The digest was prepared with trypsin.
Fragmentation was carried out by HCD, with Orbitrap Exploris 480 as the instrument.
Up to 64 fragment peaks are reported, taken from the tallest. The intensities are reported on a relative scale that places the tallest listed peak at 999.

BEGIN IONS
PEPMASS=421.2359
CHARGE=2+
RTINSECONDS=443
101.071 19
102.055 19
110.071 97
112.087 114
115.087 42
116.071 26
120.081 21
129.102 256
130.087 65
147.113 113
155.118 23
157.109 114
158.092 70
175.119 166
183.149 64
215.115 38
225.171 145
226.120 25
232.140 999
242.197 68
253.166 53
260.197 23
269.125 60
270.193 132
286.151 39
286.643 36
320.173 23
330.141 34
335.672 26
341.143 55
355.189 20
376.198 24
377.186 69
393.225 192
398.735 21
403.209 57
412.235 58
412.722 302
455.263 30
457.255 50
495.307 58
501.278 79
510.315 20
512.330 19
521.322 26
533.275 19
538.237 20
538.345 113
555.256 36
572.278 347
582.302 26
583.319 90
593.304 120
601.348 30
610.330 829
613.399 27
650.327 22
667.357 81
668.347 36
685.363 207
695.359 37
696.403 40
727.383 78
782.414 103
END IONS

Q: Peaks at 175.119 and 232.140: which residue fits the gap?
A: Difference 57.021, in line with glycine (G) (residue mass 57.021).

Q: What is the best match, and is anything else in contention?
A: RIPQDGR, probability 99%

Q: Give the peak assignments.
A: 101.071 Q immonium, 112.087 R-17 immonium, 157.109 y1-18, 158.092 y1-17, 175.119 y1, 215.115 y2-17, 226.120 internal PQ, 232.140 y2, 242.197 a2, 253.166 b2-17, 270.193 b2, 286.643 y5^2, 330.141 y3-17, 341.143 internal PQD, 412.235 parent-18^2, 412.722 parent-17^2, 495.307 b4, 555.256 y5-17, 572.278 y5, 593.304 b5-17, 610.330 b5, 650.327 b6-17, 667.357 b6, 685.363 y6

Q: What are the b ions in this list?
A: b2, b4, b5 and b6.

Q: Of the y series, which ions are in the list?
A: y1, y2, y5 and y6.